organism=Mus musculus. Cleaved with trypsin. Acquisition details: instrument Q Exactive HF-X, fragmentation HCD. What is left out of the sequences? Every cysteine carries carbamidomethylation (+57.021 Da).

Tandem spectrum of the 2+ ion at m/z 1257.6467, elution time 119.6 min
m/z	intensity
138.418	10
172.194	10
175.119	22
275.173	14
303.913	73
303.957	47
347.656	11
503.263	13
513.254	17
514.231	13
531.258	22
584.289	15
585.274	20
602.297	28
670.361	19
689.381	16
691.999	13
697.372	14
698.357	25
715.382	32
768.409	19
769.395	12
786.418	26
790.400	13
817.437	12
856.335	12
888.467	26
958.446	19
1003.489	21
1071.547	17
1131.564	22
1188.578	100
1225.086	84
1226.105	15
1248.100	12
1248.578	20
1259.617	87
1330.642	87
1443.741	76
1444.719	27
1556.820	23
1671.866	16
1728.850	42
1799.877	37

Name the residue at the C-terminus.
Arginine [R].

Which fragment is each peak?
- 175.119: y1
- 503.263: a5
- 513.254: b5-H2O
- 514.231: b5-NH3
- 531.258: b5
- 584.289: b6-H2O
- 585.274: b6-NH3
- 602.297: b6
- 689.381: y5
- 697.372: b7-H2O
- 698.357: b7-NH3
- 715.382: b7
- 768.409: b8-H2O
- 769.395: b8-NH3
- 786.418: b8
- 817.437: y6
- 888.467: y7
- 1003.489: y8
- 1071.547: b11
- 1131.564: y9
- 1188.578: y10
- 1259.617: y11
- 1330.642: y12
- 1443.741: y13
- 1556.820: y14
- 1671.866: y15
- 1728.850: y16
- 1799.877: y17

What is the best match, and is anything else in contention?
{"ATMNLALAGDILAAGQDAQCQLLR": "secure, 99%"}